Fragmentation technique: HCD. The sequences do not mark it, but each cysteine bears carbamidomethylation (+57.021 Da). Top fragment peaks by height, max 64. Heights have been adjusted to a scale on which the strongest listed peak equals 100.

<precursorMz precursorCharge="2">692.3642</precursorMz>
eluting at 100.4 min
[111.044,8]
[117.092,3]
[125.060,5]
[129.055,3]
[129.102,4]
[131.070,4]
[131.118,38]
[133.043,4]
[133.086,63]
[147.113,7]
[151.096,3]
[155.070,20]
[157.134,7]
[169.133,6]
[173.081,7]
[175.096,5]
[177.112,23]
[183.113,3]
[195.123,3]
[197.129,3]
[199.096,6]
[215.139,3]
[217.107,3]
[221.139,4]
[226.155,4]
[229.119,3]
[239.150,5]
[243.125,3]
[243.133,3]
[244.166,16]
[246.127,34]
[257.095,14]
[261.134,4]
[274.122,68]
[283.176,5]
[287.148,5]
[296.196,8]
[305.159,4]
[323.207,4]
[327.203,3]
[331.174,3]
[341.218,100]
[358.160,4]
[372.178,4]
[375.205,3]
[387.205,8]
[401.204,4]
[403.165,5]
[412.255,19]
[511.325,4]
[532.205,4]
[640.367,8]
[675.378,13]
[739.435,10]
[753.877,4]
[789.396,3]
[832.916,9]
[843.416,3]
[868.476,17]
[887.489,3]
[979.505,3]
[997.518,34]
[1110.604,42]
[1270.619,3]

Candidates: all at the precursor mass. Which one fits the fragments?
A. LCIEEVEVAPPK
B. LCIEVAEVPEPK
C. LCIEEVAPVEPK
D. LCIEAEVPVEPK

Option A. Matching b and y ions: 12 for A, 8 for B, 10 for C and 8 for D.

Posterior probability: 0.99
Peaks accounted for: 129.102 y1-H2O, 133.043 C(cam) immonium, 147.113 y1, 215.139 int. IE-CO, 226.155 y2-H2O, 229.119 int. EV, 243.133 int. IE, 244.166 y2, 246.127 a2, 274.122 b2, 323.207 y3-H2O, 341.218 y3, 358.160 int. EEV, 372.178 int. IEE, 387.205 b3, 403.165 int. CIE, 412.255 y4, 511.325 y5, 532.205 int. CIEE, 640.367 y6, 739.435 y7, 868.476 y8, 979.505 y9-H2O, 997.518 y9, 1110.604 y10